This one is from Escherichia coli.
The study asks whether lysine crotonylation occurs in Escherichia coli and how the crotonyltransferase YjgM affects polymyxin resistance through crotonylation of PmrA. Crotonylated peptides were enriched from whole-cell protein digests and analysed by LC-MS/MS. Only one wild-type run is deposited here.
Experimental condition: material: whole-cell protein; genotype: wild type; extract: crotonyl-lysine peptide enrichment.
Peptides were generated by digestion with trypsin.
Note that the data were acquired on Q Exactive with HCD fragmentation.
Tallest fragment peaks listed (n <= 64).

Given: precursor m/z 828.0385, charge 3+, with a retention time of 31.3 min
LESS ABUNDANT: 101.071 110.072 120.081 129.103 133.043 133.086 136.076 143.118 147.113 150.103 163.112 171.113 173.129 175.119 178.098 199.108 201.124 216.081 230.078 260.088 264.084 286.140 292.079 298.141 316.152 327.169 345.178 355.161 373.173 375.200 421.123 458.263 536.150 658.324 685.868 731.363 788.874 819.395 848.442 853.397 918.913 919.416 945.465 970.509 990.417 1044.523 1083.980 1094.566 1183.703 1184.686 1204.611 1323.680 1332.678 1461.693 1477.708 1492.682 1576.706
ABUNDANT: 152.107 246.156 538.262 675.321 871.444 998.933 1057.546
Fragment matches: 175.119 y1 +R, 246.156 y2 +A, 375.200 y3 +E, 538.262 y4 +Y, 675.321 y5 +H, 871.444 y6 +K(cr), 970.509 y7 +V, 1057.546 y8 +S, 1204.611 y9 +F, 1332.678 y10 +Q, 731.363 y11²⁺ +E, 788.874 y12²⁺ +D, 853.397 y13²⁺ +E, 918.913 y14²⁺ +M, 998.933 y15²⁺ +C(cam), 1083.980 y17²⁺ +GL, 201.124 b2 +LS, 316.152 b3 +D, 373.173 b4 +G, 658.324 y10-NH3²⁺, 990.417 y15-NH3²⁺, 298.141 b3-H2O, 355.161 b4-H2O, 173.129 a2, 345.178 a4, 143.118 int GL-CO, 171.113 int GL, 260.088 int SDG, 264.084 int C(cam)M-CO, 286.140 int DGL, 292.079 int C(cam)M, 421.123 int C(cam)ME, 536.150 int C(cam)MED, 101.071 imm. Q, 110.072 imm. H, 120.081 imm. F, 133.043 imm. C(cam), 136.076 imm. Y, 919.416 y14²⁺ iso1
Proposed peptides:
1. LSDGLC(cam)MEDEQFSVK(cr)HYEAR, secure
Elemental formula: C106H160N28O37S2 | Calculated monoisotopic mass: 2481.0941 Da | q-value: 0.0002 | Source protein: Nitrite reductase (NADH) small subunit (nirD, P0A9I9) | Protein's organism: Escherichia coli | Observed mass: 2481.094 Da